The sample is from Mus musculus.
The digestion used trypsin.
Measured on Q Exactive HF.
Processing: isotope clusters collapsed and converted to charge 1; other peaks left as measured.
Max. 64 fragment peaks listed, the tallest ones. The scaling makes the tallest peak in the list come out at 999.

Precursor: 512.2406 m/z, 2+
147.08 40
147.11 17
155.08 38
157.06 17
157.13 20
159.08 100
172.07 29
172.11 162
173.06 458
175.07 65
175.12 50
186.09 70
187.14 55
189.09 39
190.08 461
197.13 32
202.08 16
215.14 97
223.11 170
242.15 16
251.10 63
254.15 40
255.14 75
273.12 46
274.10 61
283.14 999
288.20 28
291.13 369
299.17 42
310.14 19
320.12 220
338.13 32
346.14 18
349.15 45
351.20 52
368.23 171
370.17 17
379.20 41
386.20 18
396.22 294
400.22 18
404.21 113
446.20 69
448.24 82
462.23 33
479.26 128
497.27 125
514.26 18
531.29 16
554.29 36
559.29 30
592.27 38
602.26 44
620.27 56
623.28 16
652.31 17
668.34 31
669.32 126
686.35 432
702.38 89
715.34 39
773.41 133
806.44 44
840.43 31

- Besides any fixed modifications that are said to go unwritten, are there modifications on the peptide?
  No, none.

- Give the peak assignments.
  175.12 y1+ +R; 288.20 y2+ +I; 686.35 y6+; 251.10 b2+ +YS; 338.13 b3+ +S; 668.34 y6-H2O+; 669.32 y6-NH3+; 320.12 b3-H2O+; 223.11 a2+; 310.14 a3+

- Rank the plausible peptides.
  YSSPEDGIR (90%)

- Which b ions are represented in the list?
  b2 and b3.

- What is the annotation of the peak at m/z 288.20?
  The peak at m/z 288.20 is y2+: the last 2 residues (IR), charge 1+.

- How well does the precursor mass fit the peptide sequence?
  The calculated m/z equals 512.2407; accordingly, the error equals -0.2 ppm.

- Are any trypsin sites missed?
  Zero missed sites.